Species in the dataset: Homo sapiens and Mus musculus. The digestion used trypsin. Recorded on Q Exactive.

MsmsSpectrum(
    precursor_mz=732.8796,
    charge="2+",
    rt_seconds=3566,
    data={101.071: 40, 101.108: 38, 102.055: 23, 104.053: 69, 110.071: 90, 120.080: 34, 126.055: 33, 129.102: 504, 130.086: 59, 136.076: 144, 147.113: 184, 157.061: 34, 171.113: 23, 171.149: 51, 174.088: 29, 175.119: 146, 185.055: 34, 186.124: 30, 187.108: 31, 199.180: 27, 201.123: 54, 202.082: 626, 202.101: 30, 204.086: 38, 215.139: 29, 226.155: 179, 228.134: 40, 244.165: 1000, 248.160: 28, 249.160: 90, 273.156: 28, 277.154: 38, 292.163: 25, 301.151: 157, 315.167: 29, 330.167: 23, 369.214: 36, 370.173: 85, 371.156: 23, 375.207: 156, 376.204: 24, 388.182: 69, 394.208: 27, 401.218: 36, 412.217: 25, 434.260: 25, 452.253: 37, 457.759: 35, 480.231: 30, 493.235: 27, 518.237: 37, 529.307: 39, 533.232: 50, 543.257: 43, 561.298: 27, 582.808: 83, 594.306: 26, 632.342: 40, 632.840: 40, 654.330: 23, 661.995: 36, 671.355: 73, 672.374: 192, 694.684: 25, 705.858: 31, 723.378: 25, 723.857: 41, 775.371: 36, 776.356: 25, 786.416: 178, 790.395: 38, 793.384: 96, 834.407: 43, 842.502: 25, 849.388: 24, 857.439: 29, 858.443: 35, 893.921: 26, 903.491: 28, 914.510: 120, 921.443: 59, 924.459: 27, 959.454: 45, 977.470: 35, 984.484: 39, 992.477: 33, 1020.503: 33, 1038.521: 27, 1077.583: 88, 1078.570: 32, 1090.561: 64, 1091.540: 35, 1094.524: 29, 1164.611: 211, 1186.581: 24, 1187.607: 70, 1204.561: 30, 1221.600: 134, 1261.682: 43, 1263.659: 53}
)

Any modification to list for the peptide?
The answer is no.

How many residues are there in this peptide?
Number of residues: 13.

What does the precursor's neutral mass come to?
In daltons, 1463.745, from (m/z − 1.00728) × 2.

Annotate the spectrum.
244.165: y2; 202.082: b2; 129.102: y1-H2O; 1164.611: y10; 672.374: y6; 147.113: y1; 226.155: y2-H2O; 786.416: y7; 301.151: b3; 375.207: y3; 136.076: immonium Y; 1221.600: b11; 914.510: y8; 793.384: b7; 1077.583: y9; 370.173: b4-H2O; 582.808: y10²⁺; 104.053: immonium M; 388.182: b4; 1090.561: b10; 130.086: y1-NH3; 201.123: int SL; 533.232: b5-H2O; 959.454: b9-H2O; 632.840: y11²⁺ 13C; 632.342: y11²⁺; 101.108: immonium K; 775.371: b7-H2O; 457.759: y8²⁺; 977.470: b9; 185.055: b2-NH3; 187.108: int VS; 480.231: b9-H2O²⁺; 1204.561: b11-NH3; 174.088: a2; 273.156: a3; 412.217: int NPSL; 292.163: int YK; 776.356: b7-NH3; 371.156: b4-NH3

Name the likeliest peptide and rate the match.
1. SNVSYKNPSLMPK (0.99)

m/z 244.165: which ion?
The ion y2 accounts for m/z 244.165: the last 2 residues (PK), charge 1+.